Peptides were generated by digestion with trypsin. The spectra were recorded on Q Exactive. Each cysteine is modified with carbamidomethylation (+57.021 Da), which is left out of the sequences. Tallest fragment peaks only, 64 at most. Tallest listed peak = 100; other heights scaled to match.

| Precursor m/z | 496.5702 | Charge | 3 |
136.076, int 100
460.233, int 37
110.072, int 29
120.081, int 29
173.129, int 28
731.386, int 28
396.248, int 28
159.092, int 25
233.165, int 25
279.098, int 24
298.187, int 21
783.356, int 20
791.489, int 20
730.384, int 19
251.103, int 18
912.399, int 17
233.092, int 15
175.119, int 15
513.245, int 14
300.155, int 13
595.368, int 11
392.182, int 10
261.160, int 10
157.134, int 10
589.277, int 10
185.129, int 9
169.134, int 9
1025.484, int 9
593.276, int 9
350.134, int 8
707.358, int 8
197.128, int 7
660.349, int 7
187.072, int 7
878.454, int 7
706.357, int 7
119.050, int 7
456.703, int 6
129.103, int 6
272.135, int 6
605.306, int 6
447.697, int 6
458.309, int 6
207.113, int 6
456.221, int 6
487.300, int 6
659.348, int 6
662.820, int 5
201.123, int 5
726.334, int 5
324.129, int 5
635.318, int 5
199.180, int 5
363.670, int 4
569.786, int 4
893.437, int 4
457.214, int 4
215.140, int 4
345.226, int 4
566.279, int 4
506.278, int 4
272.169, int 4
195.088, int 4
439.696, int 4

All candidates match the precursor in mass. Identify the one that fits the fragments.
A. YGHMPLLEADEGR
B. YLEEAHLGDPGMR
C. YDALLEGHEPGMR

The peptide is YDALLEGHEPGMR (C).

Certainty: 0.99
Peak identities:
110.072	imm H
136.076	imm Y
157.134	int. AL-CO
175.119	y1
185.129	int. AL
187.072	int. DA
195.088	int. GH
251.103	a2
279.098	b2
300.155	int. DAL
324.129	int. EGH
350.134	b3
363.670	y6++
392.182	y7++
447.697	y8-H2O++
456.703	y8++
460.233	y4
513.245	y9++
569.786	y10++
589.277	y5
605.306	y11++
662.820	y12++
726.334	y6
783.356	y7
912.399	y8
1025.484	y9